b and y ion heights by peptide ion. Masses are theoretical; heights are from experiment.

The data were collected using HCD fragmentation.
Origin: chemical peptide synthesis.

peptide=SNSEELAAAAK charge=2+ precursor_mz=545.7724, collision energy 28
147.113 26 y1
202.082 98 b2
216.134 4 y5 2+
218.150 25 y2
289.114 17 b3
289.187 19 y3
360.224 23 y4
418.157 5 b4
431.261 43 y5
445.235 16 y9 2+
502.256 8 y10 2+
544.345 51 y6
673.388 81 y7
802.430 34 y8
889.463 100 y9

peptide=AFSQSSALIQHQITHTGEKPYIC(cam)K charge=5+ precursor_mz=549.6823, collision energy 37
147.113 27 y1
219.113 50 b2
270.151 2 y6 3+
306.145 5 b3
307.143 100 y2
340.675 9 y5 2+
404.723 3 y6 2+
420.228 23 y3
469.244 5 y7 2+
521.235 2 b5
548.279 16 y9 2+
571.291 15 y14 3+
583.291 13 y4
584.301 4 b16 3+
603.308 4 b17 3+
613.977 2 y15 3+
616.808 8 y10 2+
646.322 3 b18 3+
651.672 7 y16 3+
667.332 9 y11 2+
680.344 61 y5
689.367 14 y17 3+
713.046 7 y18 3+
723.874 9 y12 2+
742.056 4 y19 3+
771.067 5 y20 3+
787.903 11 y13 2+
792.389 2 b8
808.439 14 y6
856.433 28 y14 2+
920.462 8 y15 2+
937.481 6 y7
968.979 3 b18 2+
977.004 9 y16 2+
994.503 20 y8
1033.531 6 b10
1033.546 6 y17 2+
1069.065 2 y18 2+
1095.550 16 y9
1232.609 6 y10
1333.657 8 y11
1446.741 5 y12

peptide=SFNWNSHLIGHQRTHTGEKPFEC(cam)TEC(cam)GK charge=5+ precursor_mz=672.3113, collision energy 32
147.113 38 y1
204.134 39 y2
235.108 88 b2
349.151 10 b3
364.165 66 y3
493.208 15 y4
564.228 100 y9 2+
594.255 28 y5
594.259 28 y15 3+
628.276 10 y10 2+
734.665 13 y18 3+
744.367 10 b19 3+
753.672 27 y19 3+
754.286 44 y6
791.367 57 y20 3+
829.062 22 y21 3+
874.748 14 y22 3+
883.328 33 y7
941.773 22 y24 3+
1030.397 25 y8
1127.450 55 y9

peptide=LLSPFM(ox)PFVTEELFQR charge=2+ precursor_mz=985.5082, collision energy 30
175.119 4 y1
227.175 8 b2
303.178 2 y2
314.207 3 b3
411.260 1 b4
450.246 5 y3
558.329 2 b5
563.330 4 y4
633.330 6 y10 2+
692.373 5 y5
705.364 5 b6
706.848 13 y11 2+
780.382 1 y12 2+
821.415 6 y6
828.908 34 y13 2+
872.424 18 y14 2+
922.463 26 y7
1021.531 10 y8
1048.554 1 b9
1168.600 7 y9
1265.652 100 y10
1412.688 6 y11
1559.756 2 y12
1656.809 2 y13

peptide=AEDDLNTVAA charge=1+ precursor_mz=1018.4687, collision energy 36
161.092 5 y2
201.087 92 b2
316.114 42 b3
431.141 100 b4
544.225 22 b5
658.268 4 b6
759.316 9 b7

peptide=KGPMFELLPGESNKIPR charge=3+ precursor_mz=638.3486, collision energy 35
175.119 58 y1
186.124 7 b2
272.172 54 y2
345.668 2 b6 2+
357.716 6 y6 2+
385.256 19 y3
414.217 7 b4
422.238 4 y7 2+
450.749 11 y8 2+
499.275 84 y9 2+
513.351 11 y4
555.817 7 y10 2+
561.285 14 b5
627.394 14 y5
690.328 39 b6
714.426 33 y6
803.412 51 b7
843.468 11 y7
900.490 36 y8
916.496 27 b8
997.543 100 y9
1110.627 5 y10

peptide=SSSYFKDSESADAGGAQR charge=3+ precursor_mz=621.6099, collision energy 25
175.071 16 b2
175.119 5 y1
262.103 3 b3
280.151 6 y6 2+
303.178 5 y2
337.664 4 y7 2+
373.183 2 y8 2+
374.215 5 y3
416.699 1 y9 2+
425.167 4 b4
431.236 29 y4
488.258 100 y5
516.219 2 b9 2+
559.295 46 y6
559.735 7 b10 2+
572.235 6 b5
595.254 3 b11 2+
646.297 7 y13 2+
652.768 26 b12 2+
674.322 61 y7
688.286 6 b13 2+
716.797 2 b14 2+
719.831 15 y14 2+
745.359 13 y8
801.363 8 y15 2+
815.357 5 b7
832.391 13 y9
844.879 31 y16 2+
902.389 2 b8
1031.432 12 b9
1048.465 2 y11
1118.464 7 b10
1189.501 5 b11
1304.528 6 b12

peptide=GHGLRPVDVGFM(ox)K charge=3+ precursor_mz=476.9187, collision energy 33
147.113 36 y1
195.088 100 b2
252.109 10 b3
261.151 6 b5 2+
294.148 11 y2
309.677 1 b6 2+
359.211 2 b7 2+
416.725 15 b8 2+
441.217 4 y3
466.259 14 b9 2+
494.770 49 b10 2+
498.238 9 y4
521.294 3 b5
532.781 4 y9 2+
568.304 15 b11 2+
589.324 5 y10 2+
597.307 15 y5
617.834 65 y11 2+
618.347 47 b6
641.822 3 b12 2+
712.333 4 y6
832.442 8 b8
908.455 3 y8
931.511 4 b9
988.532 17 b10
1135.601 3 b11

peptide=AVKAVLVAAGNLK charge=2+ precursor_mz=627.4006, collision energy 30
147.113 18 y1
171.113 15 b2
260.197 7 y2
299.208 24 b3
370.245 63 b4
374.240 6 y3
431.261 19 y4
469.313 34 b5
502.298 30 y5
542.348 100 y11 2+
573.336 54 y6
582.397 19 b6
591.882 7 y12 2+
672.404 63 y7
681.466 9 b7
752.503 5 b8
785.488 90 y8
884.556 74 y9
955.594 94 y10
1083.688 21 y11